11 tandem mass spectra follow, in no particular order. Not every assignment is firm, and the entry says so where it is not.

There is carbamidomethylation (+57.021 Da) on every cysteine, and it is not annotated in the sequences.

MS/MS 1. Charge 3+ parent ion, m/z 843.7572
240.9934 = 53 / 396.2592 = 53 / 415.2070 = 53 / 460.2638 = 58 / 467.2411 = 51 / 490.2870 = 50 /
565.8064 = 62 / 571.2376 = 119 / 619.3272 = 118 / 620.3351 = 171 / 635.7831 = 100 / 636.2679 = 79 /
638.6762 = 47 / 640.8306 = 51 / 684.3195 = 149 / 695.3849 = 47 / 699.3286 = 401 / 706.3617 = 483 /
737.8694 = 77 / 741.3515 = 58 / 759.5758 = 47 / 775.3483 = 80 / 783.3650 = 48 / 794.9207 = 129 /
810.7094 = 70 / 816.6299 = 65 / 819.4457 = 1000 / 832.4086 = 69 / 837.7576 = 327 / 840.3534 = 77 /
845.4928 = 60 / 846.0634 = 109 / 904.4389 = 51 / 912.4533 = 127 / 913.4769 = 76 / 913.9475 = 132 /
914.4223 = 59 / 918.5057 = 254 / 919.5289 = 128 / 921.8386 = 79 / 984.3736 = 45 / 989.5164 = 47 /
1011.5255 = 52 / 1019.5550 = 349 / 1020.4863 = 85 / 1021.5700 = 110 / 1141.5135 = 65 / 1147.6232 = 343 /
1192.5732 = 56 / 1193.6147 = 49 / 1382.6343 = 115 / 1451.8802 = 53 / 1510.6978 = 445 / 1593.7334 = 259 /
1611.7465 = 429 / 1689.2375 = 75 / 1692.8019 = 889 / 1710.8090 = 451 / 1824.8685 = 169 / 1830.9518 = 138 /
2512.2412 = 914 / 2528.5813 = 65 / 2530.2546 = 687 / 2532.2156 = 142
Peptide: HQQASFPSQEELQTVISEK(+86.04)EK
Est. probability: 75%
Next best: HQQASFPSQEELQTVISEKEK(+86.04), 15%
The peaks do not settle the modification site.
Interpreted peaks (top candidate):
490.2870,y3
619.3272,y4
706.3617,y5
819.4457,y6
918.5057,y7
1019.5550,y8
1147.6232,y9
695.3849,y11++
1830.9518,y15
989.5164,y16++
699.3286,b6
1382.6343,b12
1510.6978,b13
1611.7465,b14
1710.8090,b15
912.4533,b16++
1020.4863,b18++
565.8064,y9-NH3++
1593.7334,b14-H2O
1692.8019,b15-H2O
837.7576,precursor-H2O+++
571.2376,internal-PSQEE
684.3195,internal-PSQEEL

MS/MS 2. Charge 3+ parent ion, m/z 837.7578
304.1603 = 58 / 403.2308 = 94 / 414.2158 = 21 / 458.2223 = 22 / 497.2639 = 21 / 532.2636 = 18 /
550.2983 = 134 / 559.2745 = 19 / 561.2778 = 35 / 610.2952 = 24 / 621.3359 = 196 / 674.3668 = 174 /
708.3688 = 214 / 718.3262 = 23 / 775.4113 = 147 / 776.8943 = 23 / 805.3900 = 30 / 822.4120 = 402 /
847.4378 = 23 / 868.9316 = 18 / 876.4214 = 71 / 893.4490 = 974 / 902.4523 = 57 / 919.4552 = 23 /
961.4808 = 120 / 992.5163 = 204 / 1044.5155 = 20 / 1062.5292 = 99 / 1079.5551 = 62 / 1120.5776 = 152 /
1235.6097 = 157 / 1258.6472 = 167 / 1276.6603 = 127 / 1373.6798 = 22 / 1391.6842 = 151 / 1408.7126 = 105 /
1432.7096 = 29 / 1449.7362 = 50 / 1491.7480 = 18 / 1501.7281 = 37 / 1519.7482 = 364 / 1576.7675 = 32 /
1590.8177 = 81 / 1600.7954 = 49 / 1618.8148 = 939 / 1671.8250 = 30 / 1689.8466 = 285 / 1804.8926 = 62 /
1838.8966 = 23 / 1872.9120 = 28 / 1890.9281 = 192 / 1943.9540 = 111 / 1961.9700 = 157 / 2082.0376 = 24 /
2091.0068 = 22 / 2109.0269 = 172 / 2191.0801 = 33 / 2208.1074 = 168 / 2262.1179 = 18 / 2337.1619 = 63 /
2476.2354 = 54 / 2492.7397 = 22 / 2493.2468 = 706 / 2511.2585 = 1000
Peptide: HIYFITGETK(+86.04)DQVANSAFVER
Est. probability: 90%
Monoisotopic mass: 2510.2442 Da
Mass error: +3.0 ppm
Interpreted peaks:
304.1603,y2
403.2308,y3
550.2983,y4
621.3359,y5
708.3688,y6
822.4120,y7
893.4490,y8
992.5163,y9
1120.5776,y10
1235.6097,y11
1449.7362,y12
868.9316,y15++
919.4552,y16++
414.2158,b3
561.2778,b4
674.3668,b5
775.4113,b6
961.4808,b8
1062.5292,b9
1276.6603,b10
1391.6842,b11
1519.7482,b12
1618.8148,b13
1689.8466,b14
902.4523,b15++
1890.9281,b16
1961.9700,b17
2109.0269,b18
2208.1074,b19
2337.1619,b20
805.3900,y7-NH3
876.4214,y8-NH3
1432.7096,y12-NH3
1044.5155,b9-H2O
1258.6472,b10-H2O
1373.6798,b11-H2O
1501.7281,b12-H2O
1600.7954,b13-H2O
1671.8250,b14-H2O
1872.9120,b16-H2O
1943.9540,b17-H2O
2091.0068,b18-H2O
2191.0801,b19-NH3
1491.7480,a12
1590.8177,a13
2511.2585,precursor
458.2223,internal-K(+86.04)DQ
559.2745,internal-TK(+86.04)DQ

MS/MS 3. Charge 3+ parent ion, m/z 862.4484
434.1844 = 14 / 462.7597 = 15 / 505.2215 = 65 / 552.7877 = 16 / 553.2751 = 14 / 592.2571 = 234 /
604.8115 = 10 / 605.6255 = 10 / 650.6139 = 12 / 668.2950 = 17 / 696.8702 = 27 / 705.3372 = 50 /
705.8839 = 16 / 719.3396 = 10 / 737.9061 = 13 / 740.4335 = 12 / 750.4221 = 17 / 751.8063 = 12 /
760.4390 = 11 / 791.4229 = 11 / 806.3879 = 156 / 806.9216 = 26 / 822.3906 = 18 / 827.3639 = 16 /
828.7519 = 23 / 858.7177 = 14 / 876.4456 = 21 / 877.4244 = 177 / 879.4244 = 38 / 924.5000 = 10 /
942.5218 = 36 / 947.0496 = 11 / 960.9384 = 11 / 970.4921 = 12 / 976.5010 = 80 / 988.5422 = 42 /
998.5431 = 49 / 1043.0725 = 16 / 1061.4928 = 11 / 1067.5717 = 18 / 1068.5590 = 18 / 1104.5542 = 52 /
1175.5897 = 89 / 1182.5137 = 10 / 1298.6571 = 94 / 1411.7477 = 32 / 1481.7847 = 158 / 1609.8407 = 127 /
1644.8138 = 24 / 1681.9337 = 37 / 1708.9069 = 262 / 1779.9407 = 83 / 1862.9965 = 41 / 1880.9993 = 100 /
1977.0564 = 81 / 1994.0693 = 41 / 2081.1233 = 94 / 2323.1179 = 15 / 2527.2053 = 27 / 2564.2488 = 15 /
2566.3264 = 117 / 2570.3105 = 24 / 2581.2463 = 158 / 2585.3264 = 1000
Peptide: K(+72.02)QSKPVTTPEEIAQVATISAN(+0.98)GDK
Est. probability: 40%
Interpreted peaks:
434.1844,y4
505.2215,y5
592.2571,y6
705.3372,y7
806.3879,y8
877.4244,y9
976.5010,y10
1104.5542,y11
552.7877,y11++
1175.5897,y12
740.4335,b6
942.5218,b8
705.8839,b12++
1481.7847,b13
1609.8407,b14
1708.9069,b15
1779.9407,b16
1880.9993,b17
1994.0693,b18
2081.1233,b19
924.5000,b8-H2O
462.7597,b8-H2O++
696.8702,b12-H2O++
1862.9965,b17-H2O
1977.0564,b18-NH3
988.5422,b18-H2O++
1067.5717,b20-H2O++
2585.3264,precursor

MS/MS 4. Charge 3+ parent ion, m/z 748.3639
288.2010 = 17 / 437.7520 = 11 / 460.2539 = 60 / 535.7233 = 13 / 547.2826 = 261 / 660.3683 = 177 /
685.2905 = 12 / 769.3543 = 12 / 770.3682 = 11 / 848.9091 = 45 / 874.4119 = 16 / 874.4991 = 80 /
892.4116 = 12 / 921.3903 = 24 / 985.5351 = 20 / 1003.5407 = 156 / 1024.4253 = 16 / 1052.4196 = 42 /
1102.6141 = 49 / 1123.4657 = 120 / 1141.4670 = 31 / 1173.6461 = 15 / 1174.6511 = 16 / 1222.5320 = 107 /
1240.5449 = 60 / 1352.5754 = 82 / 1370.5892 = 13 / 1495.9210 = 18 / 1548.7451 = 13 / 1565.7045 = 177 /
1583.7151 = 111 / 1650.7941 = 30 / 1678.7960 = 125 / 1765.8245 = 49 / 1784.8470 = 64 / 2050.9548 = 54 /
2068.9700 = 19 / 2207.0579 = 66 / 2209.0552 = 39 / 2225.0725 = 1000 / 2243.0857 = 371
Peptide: WLHNEDQM(+15.99)AVEK(+86.04)LSDGIR
Est. probability: 85%
Monoisotopic mass: 2242.0688 Da
Mass error: +0.5 ppm
Interpreted peaks:
288.2010,y2
460.2539,y4
547.2826,y5
660.3683,y6
874.4991,y7
437.7520,y7++
1003.5407,y8
1102.6141,y9
1173.6461,y10
535.7233,b8++
1141.4670,b9
1240.5449,b10
685.2905,b11++
1583.7151,b12
848.9091,b13++
892.4116,b14++
2068.9700,b17
985.5351,y8-H2O
1052.4196,b8-H2O
1123.4657,b9-H2O
1222.5320,b10-H2O
1352.5754,b11-NH3
1565.7045,b12-H2O
1678.7960,b13-H2O
1765.8245,b14-H2O
2050.9548,b17-H2O
2243.0857,precursor
1174.6511,y10 13C

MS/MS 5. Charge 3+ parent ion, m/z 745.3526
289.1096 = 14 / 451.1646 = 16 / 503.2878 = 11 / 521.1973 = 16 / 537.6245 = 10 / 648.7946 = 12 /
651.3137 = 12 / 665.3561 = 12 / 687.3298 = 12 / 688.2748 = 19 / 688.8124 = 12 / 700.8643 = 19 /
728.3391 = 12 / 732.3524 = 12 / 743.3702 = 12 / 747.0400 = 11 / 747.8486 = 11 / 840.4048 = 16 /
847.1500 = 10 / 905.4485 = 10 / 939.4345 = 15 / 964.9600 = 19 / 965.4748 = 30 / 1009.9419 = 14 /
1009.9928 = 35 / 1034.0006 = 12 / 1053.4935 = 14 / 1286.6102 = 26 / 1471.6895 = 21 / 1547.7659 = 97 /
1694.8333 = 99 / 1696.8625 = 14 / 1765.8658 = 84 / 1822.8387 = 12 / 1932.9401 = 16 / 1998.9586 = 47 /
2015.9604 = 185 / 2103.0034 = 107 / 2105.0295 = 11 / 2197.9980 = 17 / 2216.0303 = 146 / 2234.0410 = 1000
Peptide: MSSYAFFVQTCREEHK(+86.04)K
Est. probability: 75%
Interpreted peaks:
651.3137,y9++
700.8643,y10++
1547.7659,y11
1694.8333,y12
1765.8658,y13
964.9600,y14++
2015.9604,y15
2103.0034,y16
1998.9586,y15-NH3
451.1646,b4-H2O
2234.0410,precursor

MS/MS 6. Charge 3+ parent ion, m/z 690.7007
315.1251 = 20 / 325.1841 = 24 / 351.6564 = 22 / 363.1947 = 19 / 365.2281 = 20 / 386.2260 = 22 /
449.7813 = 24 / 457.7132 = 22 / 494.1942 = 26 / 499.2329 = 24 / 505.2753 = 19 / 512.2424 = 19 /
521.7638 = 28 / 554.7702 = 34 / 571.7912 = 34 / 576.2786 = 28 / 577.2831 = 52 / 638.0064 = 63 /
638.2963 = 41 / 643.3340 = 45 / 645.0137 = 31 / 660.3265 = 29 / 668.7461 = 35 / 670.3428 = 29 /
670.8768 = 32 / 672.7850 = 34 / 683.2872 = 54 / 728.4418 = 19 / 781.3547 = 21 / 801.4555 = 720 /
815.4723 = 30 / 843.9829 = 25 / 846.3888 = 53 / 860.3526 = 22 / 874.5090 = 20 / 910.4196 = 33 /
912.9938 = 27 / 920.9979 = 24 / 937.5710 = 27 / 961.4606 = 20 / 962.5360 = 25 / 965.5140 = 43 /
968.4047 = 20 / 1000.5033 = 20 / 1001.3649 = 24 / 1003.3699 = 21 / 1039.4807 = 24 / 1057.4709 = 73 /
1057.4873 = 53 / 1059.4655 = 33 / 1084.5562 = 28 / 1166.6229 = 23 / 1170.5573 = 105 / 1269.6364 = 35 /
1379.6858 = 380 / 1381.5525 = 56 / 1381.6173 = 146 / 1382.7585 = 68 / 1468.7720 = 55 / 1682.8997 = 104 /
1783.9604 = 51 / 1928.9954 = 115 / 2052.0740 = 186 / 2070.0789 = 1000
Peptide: AASGTK(+86.04)EDPNLVPSISNKR
Est. probability: 30%
Interpreted peaks:
801.4555,y7
1468.7720,y13
1682.8997,y14
1783.9604,y15
920.9979,y16++
846.3888,b8
1057.4873,b10
1170.5573,b11
1269.6364,b12
1039.4807,b10-H2O
577.2831,b11-NH3++
2070.0789,precursor

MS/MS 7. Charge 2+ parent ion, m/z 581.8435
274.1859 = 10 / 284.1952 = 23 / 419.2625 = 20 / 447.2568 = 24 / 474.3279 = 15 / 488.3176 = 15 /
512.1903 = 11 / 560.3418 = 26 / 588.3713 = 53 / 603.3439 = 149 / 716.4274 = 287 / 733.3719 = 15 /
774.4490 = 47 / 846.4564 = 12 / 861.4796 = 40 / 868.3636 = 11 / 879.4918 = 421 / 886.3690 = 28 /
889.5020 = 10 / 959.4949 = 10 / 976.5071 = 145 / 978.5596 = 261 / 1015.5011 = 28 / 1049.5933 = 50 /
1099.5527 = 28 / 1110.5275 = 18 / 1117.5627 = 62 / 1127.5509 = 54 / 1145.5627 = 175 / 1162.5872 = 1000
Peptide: LAVYIDK(+86.04)VR
Est. probability: 90%
Monoisotopic mass: 1161.6758 Da
Mass error: -2.8 ppm
Interpreted peaks:
274.1859,y2
488.3176,y3
603.3439,y4
716.4274,y5
879.4918,y6
978.5596,y7
1049.5933,y8
284.1952,b3
447.2568,b4
560.3418,b5
889.5020,b7
861.4796,y6-H2O
419.2625,a4

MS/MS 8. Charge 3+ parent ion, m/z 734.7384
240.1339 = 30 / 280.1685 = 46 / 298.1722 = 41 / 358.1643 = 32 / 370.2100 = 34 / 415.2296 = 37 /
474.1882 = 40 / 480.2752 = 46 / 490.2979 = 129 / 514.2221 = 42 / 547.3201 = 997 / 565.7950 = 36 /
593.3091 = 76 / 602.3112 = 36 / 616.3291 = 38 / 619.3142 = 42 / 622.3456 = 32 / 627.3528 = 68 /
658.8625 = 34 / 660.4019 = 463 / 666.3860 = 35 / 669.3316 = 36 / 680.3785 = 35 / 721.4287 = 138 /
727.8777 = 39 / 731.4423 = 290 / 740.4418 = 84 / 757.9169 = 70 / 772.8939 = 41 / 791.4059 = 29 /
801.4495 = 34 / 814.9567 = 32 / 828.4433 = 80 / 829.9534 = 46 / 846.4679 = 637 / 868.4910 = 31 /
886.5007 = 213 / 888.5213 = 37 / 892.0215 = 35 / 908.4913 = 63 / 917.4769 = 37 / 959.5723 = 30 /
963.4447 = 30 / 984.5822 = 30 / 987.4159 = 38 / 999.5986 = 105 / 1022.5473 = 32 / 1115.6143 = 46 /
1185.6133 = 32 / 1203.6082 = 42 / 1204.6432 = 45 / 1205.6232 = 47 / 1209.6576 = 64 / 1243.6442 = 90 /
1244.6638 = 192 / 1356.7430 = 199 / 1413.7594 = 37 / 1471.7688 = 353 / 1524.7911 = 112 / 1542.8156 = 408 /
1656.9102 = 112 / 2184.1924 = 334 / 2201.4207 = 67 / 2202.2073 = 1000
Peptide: EKAPSIIFIDELDAIGTK(+86.04)R
Est. probability: 40%
Interpreted peaks:
490.2979,y3
547.3201,y4
660.4019,y5
731.4423,y6
846.4679,y7
480.2752,y8++
1203.6082,y10
602.3112,y10++
658.8625,y11++
886.5007,b8
999.5986,b9
1243.6442,b11
1356.7430,b12
1471.7688,b13
1542.8156,b14
828.4433,b15++
415.2296,y7-NH3++
1185.6133,y10-H2O
593.3091,y10-H2O++
240.1339,b2-H2O
721.4287,b7-H2O
868.4910,b8-H2O
727.8777,b13-NH3++
1524.7911,b14-H2O
2202.2073,precursor

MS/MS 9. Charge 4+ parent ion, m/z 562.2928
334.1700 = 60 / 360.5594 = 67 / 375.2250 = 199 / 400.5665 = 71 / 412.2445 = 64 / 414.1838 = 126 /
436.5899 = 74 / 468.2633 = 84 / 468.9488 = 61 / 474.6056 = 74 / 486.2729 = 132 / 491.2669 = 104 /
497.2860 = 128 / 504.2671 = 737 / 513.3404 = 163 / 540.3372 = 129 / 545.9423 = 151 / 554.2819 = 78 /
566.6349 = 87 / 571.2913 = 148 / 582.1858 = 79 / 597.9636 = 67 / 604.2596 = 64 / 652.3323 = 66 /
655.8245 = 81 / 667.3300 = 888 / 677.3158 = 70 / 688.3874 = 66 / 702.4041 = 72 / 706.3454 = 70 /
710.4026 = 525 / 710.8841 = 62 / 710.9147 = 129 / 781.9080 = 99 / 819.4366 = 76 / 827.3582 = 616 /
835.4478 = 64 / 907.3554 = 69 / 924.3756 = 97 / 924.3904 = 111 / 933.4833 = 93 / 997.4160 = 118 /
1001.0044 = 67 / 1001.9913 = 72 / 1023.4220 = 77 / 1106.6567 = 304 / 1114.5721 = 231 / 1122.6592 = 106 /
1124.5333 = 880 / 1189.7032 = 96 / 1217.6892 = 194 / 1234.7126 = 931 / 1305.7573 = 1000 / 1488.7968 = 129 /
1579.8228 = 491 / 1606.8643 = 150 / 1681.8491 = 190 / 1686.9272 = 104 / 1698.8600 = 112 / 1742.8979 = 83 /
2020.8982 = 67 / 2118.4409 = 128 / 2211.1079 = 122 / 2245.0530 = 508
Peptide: KLTGIK(+86.04)HELQANCYEEVK
Est. probability: 85%
Monoisotopic mass: 2245.1413 Da
Mass error: +0.4 ppm
Interpreted peaks:
375.2250,y3
504.2671,y4
667.3300,y5
334.1700,y5++
827.3582,y6
414.1838,y6++
513.3404,b5
497.2860,b8++
1106.6567,b9
1234.7126,b10
412.2445,b10+++
1305.7573,b11
710.4026,b12++
1579.8228,b13
1742.8979,b14
1001.0044,b16++
924.3756,y7-NH3
1217.6892,b10-NH3
781.9080,b13-NH3++
582.1858,internal-CYEE

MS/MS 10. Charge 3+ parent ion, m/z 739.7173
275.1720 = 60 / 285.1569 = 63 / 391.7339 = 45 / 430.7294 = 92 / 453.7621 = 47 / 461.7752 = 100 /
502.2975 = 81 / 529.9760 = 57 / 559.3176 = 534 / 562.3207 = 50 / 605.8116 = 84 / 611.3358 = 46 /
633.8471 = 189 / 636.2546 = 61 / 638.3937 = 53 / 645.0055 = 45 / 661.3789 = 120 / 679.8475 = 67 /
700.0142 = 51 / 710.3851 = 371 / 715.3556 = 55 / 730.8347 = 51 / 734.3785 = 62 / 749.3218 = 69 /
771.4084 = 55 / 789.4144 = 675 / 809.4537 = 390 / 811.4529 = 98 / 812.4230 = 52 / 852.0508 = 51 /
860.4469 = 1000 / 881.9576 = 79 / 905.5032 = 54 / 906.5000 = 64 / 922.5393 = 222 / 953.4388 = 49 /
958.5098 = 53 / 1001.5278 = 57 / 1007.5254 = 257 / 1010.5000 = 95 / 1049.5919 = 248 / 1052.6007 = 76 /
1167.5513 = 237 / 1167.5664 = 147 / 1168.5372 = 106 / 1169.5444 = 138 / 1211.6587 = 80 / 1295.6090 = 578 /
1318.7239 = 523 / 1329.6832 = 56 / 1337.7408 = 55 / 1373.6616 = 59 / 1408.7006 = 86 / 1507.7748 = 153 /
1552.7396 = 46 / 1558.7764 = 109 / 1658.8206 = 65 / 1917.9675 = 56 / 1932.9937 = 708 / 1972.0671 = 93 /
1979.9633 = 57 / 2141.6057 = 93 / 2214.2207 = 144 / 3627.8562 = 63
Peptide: ANVPNK(+86.04)VIQCFAETGQVQK
Est. probability: 90%
Monoisotopic mass: 2216.1260 Da
Mass error: +1.9 ppm
Interpreted peaks:
275.1720,y2
502.2975,y4
559.3176,y5
789.4144,y7
860.4469,y8
430.7294,y8++
1007.5254,y9
1167.5513,y10
1295.6090,y11
1408.7006,y12
1507.7748,y13
1932.9937,y16
645.0055,y16+++
285.1569,b3
710.3851,b6
809.4537,b7
922.5393,b8
461.7752,b8++
605.8116,b10++
1658.8206,b14
771.4084,y7-H2O
905.5032,b8-NH3
638.3937,internal-PNK(+86.04)VI

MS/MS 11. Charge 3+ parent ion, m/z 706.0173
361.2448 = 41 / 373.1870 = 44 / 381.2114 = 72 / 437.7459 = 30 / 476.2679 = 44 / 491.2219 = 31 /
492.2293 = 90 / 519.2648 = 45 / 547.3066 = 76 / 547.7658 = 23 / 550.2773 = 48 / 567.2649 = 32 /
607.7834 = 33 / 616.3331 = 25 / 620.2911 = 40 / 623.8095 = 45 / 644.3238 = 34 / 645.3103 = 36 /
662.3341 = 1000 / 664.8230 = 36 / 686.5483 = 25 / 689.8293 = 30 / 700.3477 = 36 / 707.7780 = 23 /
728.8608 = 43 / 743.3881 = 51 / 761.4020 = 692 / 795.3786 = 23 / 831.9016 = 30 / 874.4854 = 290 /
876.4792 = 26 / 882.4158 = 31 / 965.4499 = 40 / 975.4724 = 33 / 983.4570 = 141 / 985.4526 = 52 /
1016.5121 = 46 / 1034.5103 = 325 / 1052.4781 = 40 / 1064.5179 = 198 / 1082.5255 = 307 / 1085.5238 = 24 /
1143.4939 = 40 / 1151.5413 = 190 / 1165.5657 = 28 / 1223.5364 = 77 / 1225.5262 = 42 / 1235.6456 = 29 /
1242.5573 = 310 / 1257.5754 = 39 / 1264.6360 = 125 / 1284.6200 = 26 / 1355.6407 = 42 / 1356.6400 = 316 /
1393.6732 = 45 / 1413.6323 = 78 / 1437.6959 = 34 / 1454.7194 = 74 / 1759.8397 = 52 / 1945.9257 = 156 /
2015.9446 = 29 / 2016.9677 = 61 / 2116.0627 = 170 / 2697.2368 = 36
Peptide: VAWVSHDSTVCLVDADK(+86.04)K
Est. probability: 90%
Monoisotopic mass: 2115.0307 Da
Mass error: -0.3 ppm
Interpreted peaks:
361.2448,y2
476.2679,y3
547.3066,y4
662.3341,y5
761.4020,y6
874.4854,y7
437.7459,y7++
1034.5103,y8
1759.8397,y15
1945.9257,y16
2016.9677,y17
795.3786,b7
882.4158,b8
983.4570,b9
492.2293,b9++
1082.5255,b10
1242.5573,b11
1355.6407,b12
1454.7194,b13
644.3238,y5-H2O
645.3103,y5-NH3
743.3881,y6-H2O
1016.5121,y8-H2O
965.4499,b9-H2O
1064.5179,b10-H2O
700.3477,precursor-NH3+++
373.1870,internal-WVS

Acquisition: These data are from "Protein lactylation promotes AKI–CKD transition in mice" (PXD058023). Source species: Mus musculus. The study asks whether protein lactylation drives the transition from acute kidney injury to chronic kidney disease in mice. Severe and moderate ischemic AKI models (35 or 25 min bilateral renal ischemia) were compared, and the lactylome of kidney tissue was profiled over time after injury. Kidney tissue ground in liquid nitrogen and lysed in 8 M urea with deacetylase inhibitors (NAM, TSA). Proteins reduced with DTT, alkylated with iodoacetamide and digested with trypsin. Lactyl-lysine peptides enriched, analysed by LC-MS/MS on a timsTOF Pro. Proteins were cut into peptides with trypsin. Acquisition instrument: timsTOF Pro. Multiply charged fragments may be listed at their singly charged m/z, since the data were charge-deconvoluted.